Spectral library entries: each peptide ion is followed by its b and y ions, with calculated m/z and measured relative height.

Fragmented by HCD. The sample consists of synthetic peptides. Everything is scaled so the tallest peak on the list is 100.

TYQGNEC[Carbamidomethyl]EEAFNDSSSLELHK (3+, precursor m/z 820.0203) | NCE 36
mz: 147.113, int: 55 y1+ / mz: 265.118, int: 24 b2+ / mz: 284.172, int: 100 y2+
mz: 397.256, int: 44 y3+ / mz: 526.298, int: 35 y4+ / mz: 565.278, int: 14 y10++
mz: 639.382, int: 15 y5+ / mz: 693.284, int: 14 b6+ / mz: 726.414, int: 46 y6+
mz: 813.446, int: 38 y7+ / mz: 900.479, int: 43 y8+ / mz: 1015.505, int: 53 y9+
mz: 1129.548, int: 63 y10+ / mz: 1276.617, int: 31 y11+ / mz: 1347.654, int: 22 y12+

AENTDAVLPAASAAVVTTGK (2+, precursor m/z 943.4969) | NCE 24
mz: 147.113, int: 1 y1+ / mz: 204.134, int: 1 y2+ / mz: 305.182, int: 1 y3+
mz: 315.130, int: 2 b3+ / mz: 406.230, int: 3 y4+ / mz: 416.178, int: 3 b4+
mz: 505.298, int: 4 y5+ / mz: 531.205, int: 7 b5+ / mz: 602.242, int: 8 b6+
mz: 604.366, int: 1 y6+ / mz: 675.404, int: 1 y7+ / mz: 701.310, int: 18 b7+
mz: 746.441, int: 1 y8+ / mz: 814.394, int: 20 b8+ / mz: 833.473, int: 5 y9+
mz: 904.510, int: 3 y10+ / mz: 911.447, int: 4 b9+ / mz: 975.547, int: 2 y11+
mz: 982.484, int: 1 b10+ / mz: 1053.521, int: 1 b11+ / mz: 1072.600, int: 100 y12+
mz: 1185.684, int: 43 y13+ / mz: 1282.627, int: 1 b14+ / mz: 1284.752, int: 12 y14+
mz: 1355.789, int: 6 y15+ / mz: 1381.696, int: 1 b15+ / mz: 1470.816, int: 4 y16+
mz: 1480.764, int: 1 b16+ / mz: 1571.864, int: 1 y17+

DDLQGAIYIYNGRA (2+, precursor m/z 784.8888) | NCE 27
mz: 231.061, int: 13 b2+ / mz: 303.178, int: 15 y3+ / mz: 344.145, int: 24 b3+
mz: 417.220, int: 14 y4+ / mz: 472.204, int: 14 b4+ / mz: 529.225, int: 10 b5+
mz: 580.284, int: 44 y5+ / mz: 600.262, int: 37 b6+ / mz: 613.320, int: 5 y11++
mz: 669.862, int: 4 y12++ / mz: 693.368, int: 35 y6+ / mz: 713.346, int: 19 b7+
mz: 740.365, int: 4 b13++ / mz: 856.431, int: 100 y7+ / mz: 876.410, int: 12 b8+
mz: 969.515, int: 52 y8+ / mz: 989.494, int: 4 b9+ / mz: 1040.552, int: 16 y9+
mz: 1097.574, int: 75 y10+ / mz: 1225.632, int: 12 y11+

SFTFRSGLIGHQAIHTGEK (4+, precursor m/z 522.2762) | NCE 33
mz: 147.113, int: 21 y1+ / mz: 167.092, int: 4 y3++ / mz: 235.108, int: 14 b2+
mz: 333.177, int: 9 y3+ / mz: 434.225, int: 17 y4+ / mz: 510.765, int: 7 y9++
mz: 535.294, int: 6 y15+++ / mz: 539.275, int: 10 y10++ / mz: 571.283, int: 13 y5+
mz: 584.316, int: 14 y16+++ / mz: 585.309, int: 8 b16+++ / mz: 595.817, int: 7 y11++
mz: 617.999, int: 100 y17+++ / mz: 647.331, int: 3 b18+++ / mz: 652.359, int: 4 y12++
mz: 667.022, int: 8 y18+++ / mz: 684.367, int: 9 y6+ / mz: 701.865, int: 6 b13++
mz: 755.405, int: 20 y7+ / mz: 758.407, int: 4 b14++ / mz: 783.378, int: 5 b7+
mz: 883.463, int: 14 y8+ / mz: 896.462, int: 9 b8+

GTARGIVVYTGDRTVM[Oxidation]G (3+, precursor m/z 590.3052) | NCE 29
mz: 159.076, int: 13 b2+ / mz: 223.075, int: 27 y2+ / mz: 230.114, int: 1 b3+
mz: 322.143, int: 2 y3+ / mz: 328.198, int: 8 b7++ / mz: 376.174, int: 1 y7++
mz: 377.732, int: 8 b8++ / mz: 386.215, int: 3 b4+ / mz: 426.698, int: 5 y8++
mz: 459.264, int: 3 b9++ / mz: 508.229, int: 5 y9++ / mz: 509.788, int: 6 b10++
mz: 556.320, int: 20 b6+ / mz: 579.292, int: 5 y5+ / mz: 655.389, int: 89 b7+
mz: 673.862, int: 7 b13++ / mz: 694.319, int: 13 y6+ / mz: 724.386, int: 12 b14++
mz: 751.340, int: 66 y7+ / mz: 754.457, int: 100 b8+ / mz: 773.920, int: 44 b15++
mz: 852.388, int: 60 y8+ / mz: 917.520, int: 24 b9+ / mz: 1015.451, int: 32 y9+
mz: 1114.520, int: 6 y10+

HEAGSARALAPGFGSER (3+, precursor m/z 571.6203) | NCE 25
mz: 175.119, int: 6 y1+ / mz: 267.109, int: 35 b2+ / mz: 338.146, int: 4 b3+
mz: 355.172, int: 2 b7++ / mz: 375.182, int: 9 y7++ / mz: 410.701, int: 3 y8++
mz: 447.233, int: 4 b9++ / mz: 482.752, int: 13 b10++ / mz: 502.762, int: 2 y10++
mz: 659.847, int: 3 y13++ / mz: 688.357, int: 14 y14++ / mz: 723.876, int: 100 y15++
mz: 749.358, int: 13 y7+ / mz: 769.871, int: 5 b16++ / mz: 788.397, int: 61 y16++

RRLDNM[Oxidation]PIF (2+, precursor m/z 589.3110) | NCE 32
mz: 166.086, int: 21 y1+ / mz: 271.164, int: 47 b4++ / mz: 279.170, int: 6 y2+
mz: 313.210, int: 12 b2+ / mz: 328.185, int: 23 b5++ / mz: 376.223, int: 75 y3+
mz: 401.703, int: 38 b6++ / mz: 426.294, int: 4 b3+ / mz: 450.229, int: 23 b7++
mz: 506.771, int: 57 b8++ / mz: 523.258, int: 5 y4+ / mz: 541.320, int: 100 b4+
mz: 637.301, int: 10 y5+ / mz: 655.363, int: 15 b5+ / mz: 802.399, int: 6 b6+

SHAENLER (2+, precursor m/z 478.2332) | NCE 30
mz: 175.119, int: 11 y1+ / mz: 225.098, int: 73 b2+ / mz: 296.135, int: 12 b3+
mz: 304.162, int: 2 y2+ / mz: 434.717, int: 39 y7++ / mz: 531.289, int: 9 y4+
mz: 660.331, int: 23 y5+ / mz: 731.368, int: 100 y6+

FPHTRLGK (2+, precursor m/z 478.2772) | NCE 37
mz: 147.113, int: 6 y1+ / mz: 204.134, int: 5 y2+ / mz: 245.128, int: 13 b2+
mz: 317.218, int: 4 y3+ / mz: 320.172, int: 1 b5++ / mz: 356.217, int: 100 y6++
mz: 382.187, int: 4 b3+ / mz: 404.743, int: 64 y7++ / mz: 473.319, int: 11 y4+
mz: 574.367, int: 88 y5+ / mz: 639.336, int: 1 b5+ / mz: 711.426, int: 92 y6+
mz: 808.479, int: 19 y7+